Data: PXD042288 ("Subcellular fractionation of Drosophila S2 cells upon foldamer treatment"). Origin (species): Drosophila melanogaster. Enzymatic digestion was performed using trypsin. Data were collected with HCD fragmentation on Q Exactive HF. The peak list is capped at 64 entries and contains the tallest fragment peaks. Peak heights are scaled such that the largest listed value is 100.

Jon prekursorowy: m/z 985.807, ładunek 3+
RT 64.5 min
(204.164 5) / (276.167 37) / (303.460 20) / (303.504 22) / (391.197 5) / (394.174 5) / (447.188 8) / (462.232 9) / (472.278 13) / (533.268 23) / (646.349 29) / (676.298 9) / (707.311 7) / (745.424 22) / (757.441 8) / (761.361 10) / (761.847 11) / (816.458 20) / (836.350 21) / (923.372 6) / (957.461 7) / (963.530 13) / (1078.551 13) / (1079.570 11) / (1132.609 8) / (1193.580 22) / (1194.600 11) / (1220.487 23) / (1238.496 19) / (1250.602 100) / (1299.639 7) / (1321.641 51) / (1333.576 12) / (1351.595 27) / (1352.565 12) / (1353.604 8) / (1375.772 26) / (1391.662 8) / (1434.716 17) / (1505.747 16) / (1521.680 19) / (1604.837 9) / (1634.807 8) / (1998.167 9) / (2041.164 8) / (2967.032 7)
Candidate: PDFSPYESNGGSIVAIAGDDFAVIAADTR
How sure: 99%
Protein: Proteasome subunit beta type-1 (Prosbeta6, P40304)
Measured neutral mass: 2954.399 Da
Peptide ends: one end was not made by the enzyme
Fragment matches:
276.167,y2
391.197,y3
447.188,b4
462.232,y4
533.268,y5
646.349,y6
707.311,b6
745.424,y7
816.458,y8
836.350,b7
923.372,b8
963.530,y9
1078.551,y10
1193.580,y11
1220.487,b12-H2O
1238.496,b12
1250.602,y12
1321.641,y13
1333.576,b13-H2O
1351.595,b13
1434.716,y14
1505.747,y15
1521.680,b15
1604.837,y16